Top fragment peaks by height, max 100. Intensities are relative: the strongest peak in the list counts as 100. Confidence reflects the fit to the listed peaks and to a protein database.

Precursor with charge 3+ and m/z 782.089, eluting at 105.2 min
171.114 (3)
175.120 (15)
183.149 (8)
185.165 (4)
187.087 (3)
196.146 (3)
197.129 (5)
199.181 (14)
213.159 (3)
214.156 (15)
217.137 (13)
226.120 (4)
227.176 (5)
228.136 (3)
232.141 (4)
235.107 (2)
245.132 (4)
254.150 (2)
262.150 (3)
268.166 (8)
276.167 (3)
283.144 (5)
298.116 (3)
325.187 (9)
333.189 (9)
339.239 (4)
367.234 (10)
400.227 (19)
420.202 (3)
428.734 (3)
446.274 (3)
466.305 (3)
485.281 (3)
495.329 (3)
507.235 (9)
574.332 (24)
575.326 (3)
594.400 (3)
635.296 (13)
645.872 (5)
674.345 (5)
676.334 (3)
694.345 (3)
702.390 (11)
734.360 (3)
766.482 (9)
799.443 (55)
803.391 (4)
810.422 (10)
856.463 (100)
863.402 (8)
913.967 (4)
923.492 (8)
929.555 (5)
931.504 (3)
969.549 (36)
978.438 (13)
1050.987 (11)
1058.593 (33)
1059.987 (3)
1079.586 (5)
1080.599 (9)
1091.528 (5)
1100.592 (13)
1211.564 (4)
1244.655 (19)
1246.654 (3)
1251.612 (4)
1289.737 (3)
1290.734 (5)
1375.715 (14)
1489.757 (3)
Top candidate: KPGLVVTAYEWMIGPQGAIGTR - 0.99
PTMs: none | Calculated monoisotopic mass: 2343.2409 Da | Source protein: Periplasmic binding protein (Pden_1362, A1B1R9) | Location: 102-123 | Observed mass: 2343.245 Da | Order not shown by the fragments: K1-V5, T7-A8, G17-A18
Fragment annotation: 171.114 = int GL | 175.120 = y1+ | 185.165 = int LV-CO | 213.159 = int LV | 217.137 = int MI-CO | 226.120 = int PQ | 235.107 = int AY | 245.132 = int MI | 268.166 = int PGL | 276.167 = y2+ | 333.189 = y3+ | 367.234 = int PGLV | 400.227 = y8++ | 428.734 = y9++ | 446.274 = y4+ | 466.305 = int PGLVV | 485.281 = y10++ | 495.329 = b5+ | 574.332 = y6+ | 594.400 = b6+ | 702.390 = y7+ | 766.482 = b8+ | 799.443 = y8+ | 856.463 = y9+ | 929.555 = b9+ | 969.549 = y10+ | 1058.593 = b10+ | 1100.592 = y11+ | 1244.655 = b11+ | 1375.715 = b12+

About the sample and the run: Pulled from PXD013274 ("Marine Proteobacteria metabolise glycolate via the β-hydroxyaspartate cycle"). organism=Paracoccus denitrificans PD1222. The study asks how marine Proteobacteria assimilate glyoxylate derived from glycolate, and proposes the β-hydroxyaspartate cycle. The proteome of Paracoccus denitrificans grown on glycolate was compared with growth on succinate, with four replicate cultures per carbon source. The sample: strain: PD1222; material: cells; time: mid-exponential phase; extract: SDS lysate, tryptic peptides (SP3). Enzyme used for proteolysis: trypsin. Run on Q Exactive.